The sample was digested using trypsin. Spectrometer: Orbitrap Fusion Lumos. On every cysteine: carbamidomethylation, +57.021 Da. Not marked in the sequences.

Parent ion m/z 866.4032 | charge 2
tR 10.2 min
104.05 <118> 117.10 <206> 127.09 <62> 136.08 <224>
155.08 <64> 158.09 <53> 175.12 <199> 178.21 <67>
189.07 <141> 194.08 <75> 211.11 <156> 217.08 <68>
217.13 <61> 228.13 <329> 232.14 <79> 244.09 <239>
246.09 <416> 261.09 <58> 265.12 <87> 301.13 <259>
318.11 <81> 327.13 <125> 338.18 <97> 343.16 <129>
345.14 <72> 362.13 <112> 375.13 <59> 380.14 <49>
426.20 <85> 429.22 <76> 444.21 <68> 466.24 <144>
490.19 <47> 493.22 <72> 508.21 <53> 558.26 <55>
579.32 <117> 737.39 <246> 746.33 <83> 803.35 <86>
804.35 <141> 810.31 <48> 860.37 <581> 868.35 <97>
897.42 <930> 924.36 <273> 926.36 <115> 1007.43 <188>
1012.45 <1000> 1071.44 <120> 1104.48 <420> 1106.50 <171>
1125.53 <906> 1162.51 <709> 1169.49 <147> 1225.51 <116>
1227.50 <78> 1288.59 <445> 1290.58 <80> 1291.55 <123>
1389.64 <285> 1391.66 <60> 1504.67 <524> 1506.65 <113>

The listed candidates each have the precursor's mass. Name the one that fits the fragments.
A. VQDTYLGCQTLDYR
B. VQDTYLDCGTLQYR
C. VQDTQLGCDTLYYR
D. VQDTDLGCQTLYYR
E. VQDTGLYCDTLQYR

Candidate B, VQDTYLDCGTLQYR.

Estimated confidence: 99%
Fragment matches: {"136.08": "immonium Y", "158.09": "y1-NH3", "175.12": "y1", "211.11": "b2-NH3", "217.08": "int(DT)", "228.13": "b2", "244.09": "int(QD)", "265.12": "int(TY)", "327.13": "int(QDT-H2O)", "338.18": "y2", "343.16": "b3", "345.14": "int(QDT)", "362.13": "int(DTY-H2O)", "380.14": "int(DTY)", "426.20": "b4-H2O", "444.21": "b4", "466.24": "y3", "508.21": "int(QDTY)", "579.32": "y4", "737.39": "y6", "897.42": "y7", "1012.45": "y8", "1125.53": "y9", "1288.59": "y10", "1389.64": "y11", "1504.67": "y12"}